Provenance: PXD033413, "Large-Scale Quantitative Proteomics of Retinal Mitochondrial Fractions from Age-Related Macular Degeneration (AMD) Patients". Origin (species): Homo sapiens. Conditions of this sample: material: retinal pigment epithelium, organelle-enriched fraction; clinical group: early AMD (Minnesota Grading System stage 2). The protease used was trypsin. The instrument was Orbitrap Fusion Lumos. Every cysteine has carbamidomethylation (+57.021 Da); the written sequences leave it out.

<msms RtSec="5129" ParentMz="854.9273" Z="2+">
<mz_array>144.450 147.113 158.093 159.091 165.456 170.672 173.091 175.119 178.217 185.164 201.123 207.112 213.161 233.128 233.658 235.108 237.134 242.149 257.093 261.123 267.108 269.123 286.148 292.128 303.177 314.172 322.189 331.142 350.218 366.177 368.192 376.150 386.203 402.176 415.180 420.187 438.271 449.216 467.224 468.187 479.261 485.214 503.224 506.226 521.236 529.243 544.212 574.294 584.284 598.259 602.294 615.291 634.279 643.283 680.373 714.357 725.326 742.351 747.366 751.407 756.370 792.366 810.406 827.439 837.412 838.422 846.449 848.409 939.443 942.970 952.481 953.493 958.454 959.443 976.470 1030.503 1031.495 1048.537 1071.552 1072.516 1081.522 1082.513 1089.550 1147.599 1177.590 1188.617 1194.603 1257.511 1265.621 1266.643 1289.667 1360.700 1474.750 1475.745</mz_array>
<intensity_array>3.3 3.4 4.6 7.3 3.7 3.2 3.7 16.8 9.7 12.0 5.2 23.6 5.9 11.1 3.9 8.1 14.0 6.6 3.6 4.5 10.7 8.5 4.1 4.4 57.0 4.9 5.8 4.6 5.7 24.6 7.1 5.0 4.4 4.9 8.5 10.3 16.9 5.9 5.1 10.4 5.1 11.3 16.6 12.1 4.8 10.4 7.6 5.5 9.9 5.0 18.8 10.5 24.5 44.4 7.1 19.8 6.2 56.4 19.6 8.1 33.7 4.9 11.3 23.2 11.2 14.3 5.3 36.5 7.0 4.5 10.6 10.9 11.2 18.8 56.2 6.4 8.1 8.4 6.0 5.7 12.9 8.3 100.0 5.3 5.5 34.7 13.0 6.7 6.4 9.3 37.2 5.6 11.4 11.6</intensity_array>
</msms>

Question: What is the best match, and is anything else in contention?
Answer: SFGGATVIQTLSEDQR
Match probability: 0.99

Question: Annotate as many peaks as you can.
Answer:
158.093 → y1-NH3
173.091 → int. AT
175.119 → y1
185.164 → int. VI-CO
201.123 → int. TV
207.112 → a2
213.161 → int. VI
235.108 → b2
242.149 → int. IQ
286.148 → y2-NH3
292.128 → b3
303.177 → y2
331.142 → b4-H2O
402.176 → b5-H2O
420.187 → b5
503.224 → b6-H2O
521.236 → b6
529.243 → y4-H2O
602.294 → b7-H2O
634.279 → y5
747.366 → y6
848.409 → y7
958.454 → y8-H2O
959.443 → y8-NH3
976.470 → y8
1071.552 → y9-H2O
1072.516 → y9-NH3
1089.550 → y9
1188.617 → y10
1289.667 → y11
1360.700 → y12
1474.750 → y14
1475.745 → y14 13C